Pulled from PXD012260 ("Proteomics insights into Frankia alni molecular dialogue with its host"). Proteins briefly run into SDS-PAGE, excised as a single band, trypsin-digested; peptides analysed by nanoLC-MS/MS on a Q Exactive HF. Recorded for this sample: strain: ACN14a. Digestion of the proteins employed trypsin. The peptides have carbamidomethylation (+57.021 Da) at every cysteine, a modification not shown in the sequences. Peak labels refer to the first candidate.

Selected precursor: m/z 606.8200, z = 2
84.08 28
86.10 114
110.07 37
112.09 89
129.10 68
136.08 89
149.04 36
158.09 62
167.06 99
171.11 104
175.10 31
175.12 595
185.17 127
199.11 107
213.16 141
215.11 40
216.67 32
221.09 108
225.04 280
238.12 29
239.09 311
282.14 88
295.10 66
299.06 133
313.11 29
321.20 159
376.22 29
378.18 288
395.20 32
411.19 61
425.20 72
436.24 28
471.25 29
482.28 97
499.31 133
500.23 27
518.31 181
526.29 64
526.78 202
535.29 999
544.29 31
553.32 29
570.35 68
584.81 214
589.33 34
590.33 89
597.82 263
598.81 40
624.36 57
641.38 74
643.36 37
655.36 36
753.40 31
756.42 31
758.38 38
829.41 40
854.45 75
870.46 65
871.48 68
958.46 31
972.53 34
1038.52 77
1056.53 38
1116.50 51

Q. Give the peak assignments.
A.
112.09,imm. R-NH3
158.09,y1-NH3
171.11,internal PT-CO
175.12,y1
199.11,internal PT
321.20,y6 2+
425.20,b4-H2O
436.24,y8 2+
482.28,y4-NH3
499.31,y4
526.29,y10-H2O 2+
526.78,y10-NH3 2+
535.29,y10 2+
553.32,y5-NH3
570.35,y5
597.82,parent-H2O 2+
624.36,y6-NH3
641.38,y6
753.40,y7-NH3
854.45,y8-NH3
871.48,y8
972.53,y9
1038.52,b10

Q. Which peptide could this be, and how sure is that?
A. [Acetyl]-TPTTEAAPARR (high)